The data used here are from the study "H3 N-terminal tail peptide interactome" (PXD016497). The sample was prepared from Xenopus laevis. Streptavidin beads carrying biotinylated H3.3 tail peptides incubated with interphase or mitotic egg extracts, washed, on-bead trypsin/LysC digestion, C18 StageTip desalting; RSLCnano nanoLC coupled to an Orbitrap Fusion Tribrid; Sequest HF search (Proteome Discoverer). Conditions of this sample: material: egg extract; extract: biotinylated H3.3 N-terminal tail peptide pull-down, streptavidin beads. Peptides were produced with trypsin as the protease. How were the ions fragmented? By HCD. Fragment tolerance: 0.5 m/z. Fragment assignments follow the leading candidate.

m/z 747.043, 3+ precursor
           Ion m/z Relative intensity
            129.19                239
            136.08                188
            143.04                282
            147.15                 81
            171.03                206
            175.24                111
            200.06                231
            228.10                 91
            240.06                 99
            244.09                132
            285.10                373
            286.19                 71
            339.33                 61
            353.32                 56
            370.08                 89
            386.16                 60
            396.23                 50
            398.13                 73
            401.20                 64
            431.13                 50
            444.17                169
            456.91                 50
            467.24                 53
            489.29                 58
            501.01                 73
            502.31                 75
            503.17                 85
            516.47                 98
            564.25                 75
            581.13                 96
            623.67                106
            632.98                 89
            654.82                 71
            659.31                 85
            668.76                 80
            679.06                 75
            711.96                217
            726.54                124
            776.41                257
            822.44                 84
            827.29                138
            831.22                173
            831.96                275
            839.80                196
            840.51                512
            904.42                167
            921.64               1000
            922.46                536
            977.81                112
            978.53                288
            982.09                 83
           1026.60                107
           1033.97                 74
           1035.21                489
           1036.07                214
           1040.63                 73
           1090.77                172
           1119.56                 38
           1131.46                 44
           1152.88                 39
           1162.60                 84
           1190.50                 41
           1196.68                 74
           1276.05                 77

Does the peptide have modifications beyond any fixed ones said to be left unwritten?
Modifications to report: none.

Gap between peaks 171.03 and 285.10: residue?
The spacing of 114.07 matches asparagine (N), whose residue mass is 114.04.

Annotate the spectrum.
- 444.17: y3 +RLR
- 632.98: y10++
- 668.76: y11++ +A
- 711.96: y12++ +S
- 839.80: y14++ +QQ
- 921.64: y15++ +Y
- 977.81: y16++ +L
- 1035.21: y17++ +N
- 171.03: b2 +AV
- 285.10: b3 +N
- 398.13: b4 +L
- 904.42: b8
- 654.82: b12++
- 659.31: y11-H2O++
- 831.96: b15-H2O++
- 143.04: a2
- 136.08: Y immonium

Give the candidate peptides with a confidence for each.
AVNLYQQSASVFENEDRLR
Match probability: 99%
Other possibilities: -

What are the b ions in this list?
b2, b3, b4, b8 and b12.

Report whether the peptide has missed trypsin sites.
Cleavage was missed after R17, for a total of 1.

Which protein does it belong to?
Gamma-soluble NSF attachment protein (napg.L, Q2VPG7), residues 133 to 151.

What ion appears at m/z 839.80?
Ion: y14++. m/z: 839.80. Corresponds to the last 14 residues (QQSASVFENEDRLR), charge 2+.